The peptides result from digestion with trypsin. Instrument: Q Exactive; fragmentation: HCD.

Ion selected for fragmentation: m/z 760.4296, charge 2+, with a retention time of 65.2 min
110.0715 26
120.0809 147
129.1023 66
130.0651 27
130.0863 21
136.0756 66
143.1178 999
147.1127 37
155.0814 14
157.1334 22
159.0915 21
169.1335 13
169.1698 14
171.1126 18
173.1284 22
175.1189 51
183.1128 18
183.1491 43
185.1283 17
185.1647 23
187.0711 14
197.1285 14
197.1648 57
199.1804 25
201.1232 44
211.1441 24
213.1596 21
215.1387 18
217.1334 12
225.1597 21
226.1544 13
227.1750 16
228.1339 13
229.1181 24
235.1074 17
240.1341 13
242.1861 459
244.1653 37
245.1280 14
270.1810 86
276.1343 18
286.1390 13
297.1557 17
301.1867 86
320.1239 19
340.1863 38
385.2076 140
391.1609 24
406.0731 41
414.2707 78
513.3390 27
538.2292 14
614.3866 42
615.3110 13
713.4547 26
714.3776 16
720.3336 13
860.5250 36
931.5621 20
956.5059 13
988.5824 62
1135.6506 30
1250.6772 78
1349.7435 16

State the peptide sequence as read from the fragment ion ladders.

From precursor m/z 760.4296 and charge 2+, the neutral mass comes to 1518.845 Da.

From the C-terminus, the y series, with water plus one proton (19.018) as its origin:
y1 147.1127: +128.0949 = K
y2 244.1653: +97.0526 = P
y3 301.1867: +57.0214 = G
y4 414.2707: +113.0840 = L/I
y5 513.3390: +99.0683 = V
y6 614.3866: +101.0476 = T
y7 713.4547: +99.0681 = V
y8 860.5250: +147.0703 = F
y9 931.5621: +71.0371 = A
y10 988.5824: +57.0203 = G
y11 1135.6506: +147.0682 = F
y12 1250.6772: +115.0266 = D
y13 1349.7435: +99.0663 = V
From the final y ion to the full peptide (MH+): 170.11 = L/I with the terminal +57.02

Starting from a proton (1.007), the b series reads from the N-terminus:
b1 171.1126: +170.1053 = L/I with the terminal +57.02
b2 270.1810: +99.0684 = V
b3 385.2076: +115.0266 = D

Match = [Carbamidomethyl]-IVDFGAFVTVLGPK, mass (calc.) = 1518.845 Da. The mass differences alone cannot distinguish L from I.

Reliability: 0.90
Identified fragments: 120.0809 (F immonium) | 129.1023 (y1-18) | 130.0863 (y1-17) | 143.1178 (a1) | 147.1127 (y1) | 155.0814 (internal GP) | 171.1126 (b1) | 173.1284 (internal VT-28) | 183.1128 (internal VT-18) | 185.1647 (internal VL-28) | 201.1232 (internal VT) | 213.1596 (internal VL) | 226.1544 (y2-18) | 242.1861 (a2) | 244.1653 (y2) | 270.1810 (b2) | 276.1343 (internal FGA) | 301.1867 (y3) | 320.1239 (internal DFG) | 385.2076 (b3) | 391.1609 (internal DFGA) | 414.2707 (y4) | 513.3390 (y5) | 614.3866 (y6) | 713.4547 (y7) | 860.5250 (y8) | 931.5621 (y9) | 988.5824 (y10) | 1135.6506 (y11) | 1250.6772 (y12) | 1349.7435 (y13)